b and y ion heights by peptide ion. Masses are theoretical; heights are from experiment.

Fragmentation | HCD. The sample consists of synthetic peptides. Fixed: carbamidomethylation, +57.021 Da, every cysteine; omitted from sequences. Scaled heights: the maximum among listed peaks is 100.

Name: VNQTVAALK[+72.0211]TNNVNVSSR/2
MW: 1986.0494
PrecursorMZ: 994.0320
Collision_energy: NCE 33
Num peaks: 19
175.119 21 y1+
214.119 17 b2+
262.151 8 y2+
342.177 10 b3+
349.183 29 y3+
443.225 13 b4+
448.251 8 y4+
562.294 27 y5+
661.363 10 y6+
684.367 9 b7+
775.406 16 y7+
889.449 23 y8+
990.496 72 y9+
1190.612 92 y10+
1303.696 73 y11+
1374.734 72 y12+
1445.771 100 y13+
1544.839 26 y14+
1645.887 16 y15+

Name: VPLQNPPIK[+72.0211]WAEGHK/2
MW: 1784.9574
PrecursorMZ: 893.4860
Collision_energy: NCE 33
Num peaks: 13
147.113 20 y1+
197.128 20 b2+
310.213 6 b3+
341.193 7 y3+
438.271 9 b4+
552.314 17 b5+
617.833 40 y10++
727.352 8 y6+
843.952 6 y14++
927.468 10 y7+
1137.605 25 y9+
1234.658 100 y10+
1348.701 19 y11+

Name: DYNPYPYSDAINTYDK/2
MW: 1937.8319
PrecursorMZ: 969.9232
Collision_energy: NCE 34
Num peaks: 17
147.113 13 y1+
262.140 12 y2+
279.098 33 b2+
393.140 30 b3+
425.203 7 y3+
490.193 14 b4+
526.251 15 y4+
640.294 31 y5+
643.799 14 y11++
753.378 11 y6+
824.415 19 y7+
939.442 14 y8+
1026.474 33 y9+
1189.537 16 y10+
1286.590 100 y11+
1449.653 5 y12+
1546.706 12 y13+

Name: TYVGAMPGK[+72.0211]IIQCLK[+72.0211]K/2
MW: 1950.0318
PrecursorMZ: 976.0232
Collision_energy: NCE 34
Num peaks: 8
147.113 23 y1+
265.118 100 b2+
347.229 32 y2+
364.187 11 b3+
421.208 12 b4+
460.313 15 y3+
492.245 29 b5+
977.476 9 b9+

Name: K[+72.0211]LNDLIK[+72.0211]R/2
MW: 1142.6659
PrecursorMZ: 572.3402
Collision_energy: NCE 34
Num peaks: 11
175.119 15 y1+
314.207 12 b2+
375.235 11 y2+
428.250 5 b3+
488.319 14 y3+
543.277 5 b4+
601.403 20 y4+
656.361 2 b5+
716.430 19 y5+
830.473 100 y6+
943.557 32 y7+

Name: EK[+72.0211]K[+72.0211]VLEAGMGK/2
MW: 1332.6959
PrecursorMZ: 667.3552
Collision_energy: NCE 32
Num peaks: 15
147.113 61 y1+
204.134 36 y2+
330.166 61 b2+
335.175 8 y3+
392.196 59 y4+
463.233 77 y5+
471.761 6 b7++
530.282 15 b3+
592.276 55 y6+
594.302 13 b10++
602.834 20 y10++
705.360 93 y7+
804.428 100 y8+
942.514 4 b7+
1004.544 79 y9+

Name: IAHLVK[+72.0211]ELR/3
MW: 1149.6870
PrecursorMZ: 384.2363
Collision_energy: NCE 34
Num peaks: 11
175.119 70 y1+
185.128 4 b2+
288.203 64 y2+
322.187 97 b3+
417.246 37 y3+
435.271 17 b4+
483.790 17 y7++
534.340 4 b5+
617.362 53 y4+
716.430 64 y5+
829.514 100 y6+